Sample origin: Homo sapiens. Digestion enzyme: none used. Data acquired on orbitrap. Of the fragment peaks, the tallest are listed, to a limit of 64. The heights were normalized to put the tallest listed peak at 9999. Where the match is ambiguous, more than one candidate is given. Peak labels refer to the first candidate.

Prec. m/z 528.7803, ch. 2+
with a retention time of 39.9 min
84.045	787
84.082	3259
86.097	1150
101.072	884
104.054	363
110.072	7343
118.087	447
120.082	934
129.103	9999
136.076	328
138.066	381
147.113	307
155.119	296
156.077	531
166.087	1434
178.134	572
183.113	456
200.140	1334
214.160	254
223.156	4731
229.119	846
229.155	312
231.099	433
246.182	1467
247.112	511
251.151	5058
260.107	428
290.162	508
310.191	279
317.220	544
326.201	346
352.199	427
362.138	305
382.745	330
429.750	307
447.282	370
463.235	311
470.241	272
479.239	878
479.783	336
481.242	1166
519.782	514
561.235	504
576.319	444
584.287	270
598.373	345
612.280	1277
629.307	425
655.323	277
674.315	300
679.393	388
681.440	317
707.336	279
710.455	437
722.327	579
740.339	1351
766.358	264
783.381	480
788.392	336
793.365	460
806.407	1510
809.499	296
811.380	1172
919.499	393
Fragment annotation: Imm-E-H2O = 84.045; Imm-K-NH3 = 84.082; Imm-L/I = 86.097; Imm-Q = 101.072; Imm-M = 104.054; Imm-H = 110.072; y1 = 118.087; internal AK = 200.140; a2 = 223.156; y2-NH3 = 229.155; internal TE = 231.099; y2 = 246.182; b2 = 251.151; internal MQ = 260.107; y3 = 317.220; b3 = 352.199; internal TEM = 362.138; b4-H2O = 463.235; b8^2 = 470.241; b4 = 481.242; y5 = 576.319; a5 = 584.287; b5 = 612.280; b6-H2O = 722.327; b6 = 740.339; a7 = 783.381; y7-H2O = 788.392; b7-H2O = 793.365; y7 = 806.407; b7 = 811.380; y8 = 919.499
Shortlist:
1. HLTEMQAKV - 0.99
Mods: none; Intensity explained: 62%; Bond coverage: 8 of 8; Species: Homo sapiens